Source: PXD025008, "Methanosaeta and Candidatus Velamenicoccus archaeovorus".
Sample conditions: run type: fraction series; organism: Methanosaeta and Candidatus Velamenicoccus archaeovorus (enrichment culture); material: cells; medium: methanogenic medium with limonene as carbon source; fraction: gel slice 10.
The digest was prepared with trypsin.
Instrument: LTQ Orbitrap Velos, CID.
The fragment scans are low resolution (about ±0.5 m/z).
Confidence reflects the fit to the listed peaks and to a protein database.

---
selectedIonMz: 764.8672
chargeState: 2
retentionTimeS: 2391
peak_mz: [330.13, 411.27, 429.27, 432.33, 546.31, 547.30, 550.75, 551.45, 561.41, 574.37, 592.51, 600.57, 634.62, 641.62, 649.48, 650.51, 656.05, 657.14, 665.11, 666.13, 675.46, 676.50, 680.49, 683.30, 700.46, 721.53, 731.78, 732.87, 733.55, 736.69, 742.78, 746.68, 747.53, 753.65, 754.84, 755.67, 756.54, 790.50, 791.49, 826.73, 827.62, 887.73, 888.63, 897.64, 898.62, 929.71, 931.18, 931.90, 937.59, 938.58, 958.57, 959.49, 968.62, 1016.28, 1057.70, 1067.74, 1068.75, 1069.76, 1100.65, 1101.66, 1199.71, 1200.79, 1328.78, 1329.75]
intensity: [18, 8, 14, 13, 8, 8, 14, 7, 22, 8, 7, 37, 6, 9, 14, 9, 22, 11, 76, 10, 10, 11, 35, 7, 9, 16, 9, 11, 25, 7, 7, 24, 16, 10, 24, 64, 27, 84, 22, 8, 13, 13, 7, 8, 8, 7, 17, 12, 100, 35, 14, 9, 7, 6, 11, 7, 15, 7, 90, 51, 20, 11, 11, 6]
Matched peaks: 411.27 (b_4-H2O); 429.27 (b_4); 432.33 (y_3); 561.41 (y_4); 574.37 (b_5-H2O); 592.51 (b_5); 600.57 (y_10 2+); 656.05 (y_11-H2O 2+); 665.11 (y_11 2+); 676.50 (y_5); 721.53 (y_12 2+ or b_6-H2O); 733.55 (y_6); 755.67 (precursor-H2O 2+); 790.50 (y_7); 791.49 (y_7 isotope); 937.59 (y_8); 938.58 (y_8 isotope); 968.62 (b_9); 1100.65 (y_9); 1101.66 (y_9 isotope); 1199.71 (y_10); 1200.79 (y_10 isotope); 1328.78 (y_11); 1329.75 (y_11 isotope)
Call: SIEVYFGGDEKER, probability 99%
Modified residues: none | Monoisotopic mass: 1527.7205 Da | Precursor mass error: -0.5 ppm | Share of listed intensity explained: 62% | Cleavages seen: 9 of 12 | Precursor neutral mass: 1527.720 Da | Residues whose order the peaks leave open: S1-I2, K11-R13